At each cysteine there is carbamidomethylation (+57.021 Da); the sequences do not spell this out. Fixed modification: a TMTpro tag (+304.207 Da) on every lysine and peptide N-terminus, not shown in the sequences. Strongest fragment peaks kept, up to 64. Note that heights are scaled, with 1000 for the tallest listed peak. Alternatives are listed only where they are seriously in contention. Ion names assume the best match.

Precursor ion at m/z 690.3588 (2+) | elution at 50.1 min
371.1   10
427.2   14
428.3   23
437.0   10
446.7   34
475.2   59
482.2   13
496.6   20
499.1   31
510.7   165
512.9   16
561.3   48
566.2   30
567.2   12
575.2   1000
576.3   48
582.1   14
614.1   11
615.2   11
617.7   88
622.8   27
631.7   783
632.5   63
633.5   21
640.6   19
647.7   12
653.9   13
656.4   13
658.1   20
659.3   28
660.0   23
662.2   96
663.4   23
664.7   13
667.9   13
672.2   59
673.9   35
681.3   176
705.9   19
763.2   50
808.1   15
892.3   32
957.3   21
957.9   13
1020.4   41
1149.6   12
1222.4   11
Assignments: 575.2 -> b(8)^2+ | 631.7 -> b(9)^2+ | 681.3 -> precursor-H2O^2+ | 510.7 -> b(7)^2+ | 662.2 -> b(3) | 475.2 -> b(6)^2+ | 763.2 -> b(4) | 1020.4 -> b(7) | 446.7 -> b(5)^2+ | 892.3 -> b(5) | 499.1 -> b(2) | 663.4 -> b(3) isotope
Top hit: GHYTEGAELV - 99%
PTMs: only the fixed ones
Calculated monoisotopic mass: 1378.7053 Da
Cleavages seen: 8 of 9
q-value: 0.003
Neutral mass: 1378.703 Da
Order not fixed by the main ion series: G1-H2

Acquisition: organism=Homo sapiens. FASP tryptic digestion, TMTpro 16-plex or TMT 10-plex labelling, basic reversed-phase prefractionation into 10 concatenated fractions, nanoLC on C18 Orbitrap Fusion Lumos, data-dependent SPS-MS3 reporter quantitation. enzyme=trypsin. The fragmentation method was CID, and the measurements were made on Orbitrap Fusion Lumos. Expect fragment mass errors of up to 0.5 m/z.